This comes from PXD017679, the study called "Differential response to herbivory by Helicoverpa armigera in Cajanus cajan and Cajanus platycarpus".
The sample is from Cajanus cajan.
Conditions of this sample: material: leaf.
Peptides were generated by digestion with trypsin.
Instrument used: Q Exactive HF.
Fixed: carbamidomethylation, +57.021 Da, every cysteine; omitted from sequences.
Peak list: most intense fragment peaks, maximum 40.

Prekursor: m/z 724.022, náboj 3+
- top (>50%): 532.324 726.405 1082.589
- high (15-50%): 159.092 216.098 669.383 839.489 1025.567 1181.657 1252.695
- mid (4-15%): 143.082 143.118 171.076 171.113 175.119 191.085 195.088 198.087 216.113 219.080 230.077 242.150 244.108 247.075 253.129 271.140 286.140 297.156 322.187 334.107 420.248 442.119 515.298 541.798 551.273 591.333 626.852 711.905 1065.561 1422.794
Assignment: AGSMDNGDGIAVGWLGHPIFR (prob. 0.99)
PTMs: none | Molecular formula: C96H144N28O28S | Theoretical neutral mass: 2169.0426 Da | Cleavages seen: 12 of 20 | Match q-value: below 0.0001 | Source protein: Photosystem II CP47 reaction center protein (psbB, A0A1D8DAV3) | Order not shown by the fragments: A1-S3, M4-D8, G9-I10, P18-I19
Fragment ions: internal-GI-28 (143.118), W immonium (159.092), internal-GI (171.113), y1 (175.119), internal-SM-28 (191.085), internal-GH (195.088), b3-18 (198.087), b3 (216.098), internal-GW-28 (216.113), internal-SM (219.080), internal-DN (230.077), internal-GIA (242.150), internal-GW (244.108), internal-MD (247.075), internal-DGI (286.140), y2 (322.187), internal-SMD (334.107), y7(2+) (420.248), y4-17 (515.298), y4 (532.324), y9(2+) (541.798), y10(2+) (591.333), y11(2+) (626.852), y5 (669.383), y13(2+) (711.905), y6 (726.405), y7 (839.489), y8 (1025.567), y9-17 (1065.561), y9 (1082.589), y10 (1181.657), y11 (1252.695), y13 (1422.794)